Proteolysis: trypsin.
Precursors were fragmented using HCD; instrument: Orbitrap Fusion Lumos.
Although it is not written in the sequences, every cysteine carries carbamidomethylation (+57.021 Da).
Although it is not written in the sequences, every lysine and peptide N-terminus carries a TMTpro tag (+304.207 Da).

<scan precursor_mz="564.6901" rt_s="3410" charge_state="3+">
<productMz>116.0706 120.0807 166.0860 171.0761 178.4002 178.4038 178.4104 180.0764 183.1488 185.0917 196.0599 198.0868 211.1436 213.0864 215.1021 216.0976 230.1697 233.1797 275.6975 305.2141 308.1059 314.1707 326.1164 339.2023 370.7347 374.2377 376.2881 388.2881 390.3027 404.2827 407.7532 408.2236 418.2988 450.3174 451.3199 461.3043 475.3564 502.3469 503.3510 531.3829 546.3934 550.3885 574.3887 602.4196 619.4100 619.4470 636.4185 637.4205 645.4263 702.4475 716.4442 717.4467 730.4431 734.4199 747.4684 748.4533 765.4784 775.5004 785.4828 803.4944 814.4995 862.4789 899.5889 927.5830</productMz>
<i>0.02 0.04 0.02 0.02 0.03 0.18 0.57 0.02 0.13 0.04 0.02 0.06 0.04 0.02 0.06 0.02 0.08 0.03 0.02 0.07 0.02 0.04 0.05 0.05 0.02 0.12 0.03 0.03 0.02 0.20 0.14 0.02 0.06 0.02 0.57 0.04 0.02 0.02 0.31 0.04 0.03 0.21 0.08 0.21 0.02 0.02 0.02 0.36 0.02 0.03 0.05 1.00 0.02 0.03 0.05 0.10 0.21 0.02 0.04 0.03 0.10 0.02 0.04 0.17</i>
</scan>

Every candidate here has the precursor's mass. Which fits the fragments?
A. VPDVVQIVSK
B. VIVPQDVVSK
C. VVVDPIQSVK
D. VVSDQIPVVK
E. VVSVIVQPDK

VVVDPIQSVK, choice C. Matched b and y ions: 4 for A, 3 for B, 11 for C, 5 for D and 3 for E.

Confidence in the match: confident
What each peak is: 717.4467: b4, 451.3199: y1, 637.4205: y3, 503.3510: b2, 602.4196: b3, 550.3885: y2, 765.4784: y4, 404.2827: b1, 927.5830: b6, 183.1488: internal-PI-28, 374.2377: y4-18^2, 814.4995: b5, 748.4533: y4-17, 305.2141: intact tag, 215.1021: internal-VD, 198.0868: internal-QS-18, 339.2023: internal-PIQ, 747.4684: y4-18, 314.1707: internal-VVD, 185.0917: internal-DP-28, 211.1436: internal-PI, 899.5889: a6, 376.2881: a1, 275.6975: y2^2, 216.0976: internal-QS, 619.4100: y3-18, 475.3564: a2, 213.0864: internal-DP